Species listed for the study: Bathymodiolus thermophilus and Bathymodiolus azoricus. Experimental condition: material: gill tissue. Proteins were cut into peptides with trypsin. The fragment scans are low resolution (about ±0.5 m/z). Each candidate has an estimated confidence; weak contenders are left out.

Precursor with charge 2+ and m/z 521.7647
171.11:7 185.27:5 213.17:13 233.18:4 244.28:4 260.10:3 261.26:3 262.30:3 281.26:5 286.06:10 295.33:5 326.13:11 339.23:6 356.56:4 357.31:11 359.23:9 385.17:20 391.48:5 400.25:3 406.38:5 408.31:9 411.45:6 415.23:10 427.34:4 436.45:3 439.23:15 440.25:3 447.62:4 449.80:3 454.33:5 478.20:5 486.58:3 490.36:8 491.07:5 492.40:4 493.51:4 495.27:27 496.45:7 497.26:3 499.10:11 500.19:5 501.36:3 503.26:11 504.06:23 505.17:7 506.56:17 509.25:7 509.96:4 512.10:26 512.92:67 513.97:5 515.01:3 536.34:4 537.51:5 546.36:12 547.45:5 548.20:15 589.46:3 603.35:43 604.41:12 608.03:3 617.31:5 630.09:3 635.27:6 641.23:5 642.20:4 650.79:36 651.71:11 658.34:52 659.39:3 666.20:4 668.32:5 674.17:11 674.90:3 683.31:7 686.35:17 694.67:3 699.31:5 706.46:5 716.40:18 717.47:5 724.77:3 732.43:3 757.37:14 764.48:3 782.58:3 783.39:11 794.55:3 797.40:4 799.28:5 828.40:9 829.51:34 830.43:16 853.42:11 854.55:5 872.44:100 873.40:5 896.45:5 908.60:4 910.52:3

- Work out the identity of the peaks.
  408.31 y3 +FNK, 495.27 y4 +S, 658.34 y5 +Y, 757.37 y6 +V, 872.44 y7 +D, 171.11 b2 +AV, 286.06 b3 +D, 385.17 b4 +V, 548.20 b5 +Y, 635.27 b6 +S, 896.45 b8 +FN, 478.20 y4-17, 617.31 b6-18, 512.92 precursor-18^2, 496.45 y4 isotope, 659.39 y5 isotope, 873.40 y7 isotope

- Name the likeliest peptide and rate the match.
  AVDVYSFNK, probability 99%

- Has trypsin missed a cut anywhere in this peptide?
  None present.